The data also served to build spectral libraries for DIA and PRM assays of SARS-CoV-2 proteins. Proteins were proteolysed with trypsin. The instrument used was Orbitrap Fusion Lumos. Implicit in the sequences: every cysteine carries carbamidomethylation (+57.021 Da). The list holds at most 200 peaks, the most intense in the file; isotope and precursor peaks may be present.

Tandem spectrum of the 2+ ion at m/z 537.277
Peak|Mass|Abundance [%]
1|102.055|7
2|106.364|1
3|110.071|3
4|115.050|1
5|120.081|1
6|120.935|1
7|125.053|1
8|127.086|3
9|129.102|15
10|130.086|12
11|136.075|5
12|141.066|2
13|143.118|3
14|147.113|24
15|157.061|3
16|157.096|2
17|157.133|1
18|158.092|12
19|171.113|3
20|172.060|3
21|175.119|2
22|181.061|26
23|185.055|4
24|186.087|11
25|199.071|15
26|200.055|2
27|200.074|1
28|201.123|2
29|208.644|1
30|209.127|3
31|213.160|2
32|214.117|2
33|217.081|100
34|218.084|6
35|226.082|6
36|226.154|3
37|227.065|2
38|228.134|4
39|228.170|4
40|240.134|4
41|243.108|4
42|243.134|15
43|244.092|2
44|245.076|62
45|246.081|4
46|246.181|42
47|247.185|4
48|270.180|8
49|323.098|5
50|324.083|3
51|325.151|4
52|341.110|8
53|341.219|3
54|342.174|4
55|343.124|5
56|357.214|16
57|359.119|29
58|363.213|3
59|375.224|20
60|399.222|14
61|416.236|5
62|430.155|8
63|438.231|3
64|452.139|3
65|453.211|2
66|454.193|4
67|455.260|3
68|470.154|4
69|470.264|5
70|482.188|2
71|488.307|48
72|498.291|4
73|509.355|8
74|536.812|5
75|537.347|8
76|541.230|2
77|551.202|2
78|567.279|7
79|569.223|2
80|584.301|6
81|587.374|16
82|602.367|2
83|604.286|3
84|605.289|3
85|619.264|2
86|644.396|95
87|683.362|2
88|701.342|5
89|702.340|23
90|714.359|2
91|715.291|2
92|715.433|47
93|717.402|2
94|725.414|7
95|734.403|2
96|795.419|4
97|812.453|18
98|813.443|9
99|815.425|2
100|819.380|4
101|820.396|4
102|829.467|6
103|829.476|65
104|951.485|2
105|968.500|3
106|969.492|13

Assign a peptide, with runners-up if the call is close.
1. DENAGVLEVK (confidence 0.99)

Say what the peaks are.
102.055	imm. E
129.102	y1-H2O
130.086	y1-NH3
147.113	y1
157.096	internal GV
158.092	internal NA-CO
186.087	internal NA
213.160	internal VL
217.081	a2
218.084	a2 iso1
226.082	internal EN-H2O
227.065	b2-H2O
228.134	internal AGV
228.170	y2-H2O
243.108	internal NAG
243.134	internal LE
244.092	internal EN
245.076	b2
246.081	b2 iso1
246.181	y2
247.185	y2 iso1
270.180	internal GVL
341.110	b3-H2O
341.219	internal AGVL
342.174	internal NAGV
357.214	y3-H2O
359.119	b3
375.224	y3
399.222	internal GVLE
430.155	b4
470.154	b5-NH3
488.307	y4
569.223	b6-NH3
587.374	y5
644.396	y6
715.433	y7
812.453	y8-NH3
829.476	y8

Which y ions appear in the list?
y1, y2, y3, y4, y5, y6, y7 and y8.

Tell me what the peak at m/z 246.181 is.
The ion at m/z 246.181 is y2, corresponding to the last 2 residues (VK), charge 1+.